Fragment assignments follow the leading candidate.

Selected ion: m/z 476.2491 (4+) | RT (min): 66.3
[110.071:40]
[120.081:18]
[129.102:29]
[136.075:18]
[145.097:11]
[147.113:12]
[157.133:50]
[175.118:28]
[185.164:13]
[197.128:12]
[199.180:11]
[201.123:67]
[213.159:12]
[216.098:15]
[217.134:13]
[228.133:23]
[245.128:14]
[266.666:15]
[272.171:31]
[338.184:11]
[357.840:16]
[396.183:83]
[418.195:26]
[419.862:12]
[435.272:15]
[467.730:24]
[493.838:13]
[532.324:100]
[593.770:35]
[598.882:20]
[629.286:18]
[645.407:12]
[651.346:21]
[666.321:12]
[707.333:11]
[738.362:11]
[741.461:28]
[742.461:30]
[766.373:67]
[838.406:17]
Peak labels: 175.118 [y(1)] | 435.272 [y(3)] | 532.324 [y(4)] | 266.666 [y(4)^2] | 645.407 [y(5)] | 418.195 [b(8)^2] | 467.730 [b(9)^2] | 357.840 [b(10)^3] | 593.770 [b(11)^2] | 396.183 [b(11)^3] | 629.286 [b(12)^2] | 419.862 [b(12)^3] | 217.134 [internal-PF-CO] | 245.128 [internal-PF] | 110.071 [Imm-H] | 120.081 [Imm-F]
Likeliest peptide: HGSGQRPDVHDAIPFLR [near certain]
PTMs: none
Monoisotopic mass: 1900.9656 Da
Matched intensity: 46%
Cleavages seen: 8 of 16
Neutral mass: 1900.967 Da
Residues the ladder does not order: H1-D8, F15-L16

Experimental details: Sample origin: Arabidopsis thaliana. Experimental condition: genotype: PRR9:PRR9-GFP transgenic; material: seedlings; treatment: blue light 40 µmol m-2 s-1; time: 5 h blue light from ZT0 (ZT5); medium: MS medium with 3% sucrose; extract: GFP-Trap immunoprecipitation of PRR9-GFP, on-bead trypsin digest. Digest: trypsin. MS/MS on Orbitrap Fusion Lumos, fragmentation by HCD.